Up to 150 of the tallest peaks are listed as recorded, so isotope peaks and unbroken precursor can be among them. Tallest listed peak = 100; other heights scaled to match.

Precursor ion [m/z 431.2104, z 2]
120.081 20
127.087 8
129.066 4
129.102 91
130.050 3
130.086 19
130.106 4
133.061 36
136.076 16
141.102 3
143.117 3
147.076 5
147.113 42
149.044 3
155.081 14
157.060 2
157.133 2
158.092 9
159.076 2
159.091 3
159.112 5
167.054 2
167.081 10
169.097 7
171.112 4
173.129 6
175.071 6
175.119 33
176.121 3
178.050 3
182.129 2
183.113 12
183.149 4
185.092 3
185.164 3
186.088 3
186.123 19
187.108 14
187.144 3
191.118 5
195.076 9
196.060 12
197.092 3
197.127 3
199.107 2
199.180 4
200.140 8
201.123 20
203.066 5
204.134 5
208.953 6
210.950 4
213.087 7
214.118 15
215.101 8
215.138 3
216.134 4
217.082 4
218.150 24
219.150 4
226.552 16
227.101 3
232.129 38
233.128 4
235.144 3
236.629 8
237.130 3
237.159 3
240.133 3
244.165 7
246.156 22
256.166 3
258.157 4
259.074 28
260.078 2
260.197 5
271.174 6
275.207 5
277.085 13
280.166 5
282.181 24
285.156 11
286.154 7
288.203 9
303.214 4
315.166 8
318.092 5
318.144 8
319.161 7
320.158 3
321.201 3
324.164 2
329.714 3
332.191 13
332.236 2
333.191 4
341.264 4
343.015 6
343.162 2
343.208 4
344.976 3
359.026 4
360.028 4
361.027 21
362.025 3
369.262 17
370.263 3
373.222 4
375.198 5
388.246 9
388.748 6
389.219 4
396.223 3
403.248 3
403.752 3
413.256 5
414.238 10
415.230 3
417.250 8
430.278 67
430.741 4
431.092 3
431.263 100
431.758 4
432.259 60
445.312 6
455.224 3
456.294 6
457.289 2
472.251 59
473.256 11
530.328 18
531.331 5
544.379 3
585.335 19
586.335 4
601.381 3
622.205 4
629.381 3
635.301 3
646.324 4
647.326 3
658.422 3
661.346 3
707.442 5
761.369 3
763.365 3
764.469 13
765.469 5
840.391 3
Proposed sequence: EM[Oxidation]IPEAR (near certain, 99%)
Mods: oxidation on M2; Calculated mass: 860.4062 Da; Bond coverage: 5 of 6; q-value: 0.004; From protein: Probable butyrate kinase (buk, H9UAE2); Residues: 135-141; Taxon: Fervidobacterium pennivorans; Peptide ends: one end was not made by the enzyme
Assignments: 175.119: y1 | 246.156: y2 | 375.198: y3 | 472.251: y4 | 236.629: y4 2+ | 585.335: y5 | 277.085: b2 | 158.092: y1-NH3 | 455.224: y4-NH3 | 213.087: b2-CH4SO | 259.074: b2-H2O | 176.121: y1 13C | 237.130: y4 2+ 13C | 260.078: b2-H2O 13C | 473.256: y4 13C | 586.335: y5 13C

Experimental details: Sample origin: Fervidobacterium pennivorans DSM 9078. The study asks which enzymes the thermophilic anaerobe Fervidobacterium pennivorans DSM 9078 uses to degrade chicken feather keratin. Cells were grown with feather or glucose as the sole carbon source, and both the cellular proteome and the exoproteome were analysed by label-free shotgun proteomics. Recorded for this sample: strain: DSM 9078; genome: CP003260. The enzyme used for digestion was trypsin. Spectra were acquired on Orbitrap Exploris 480.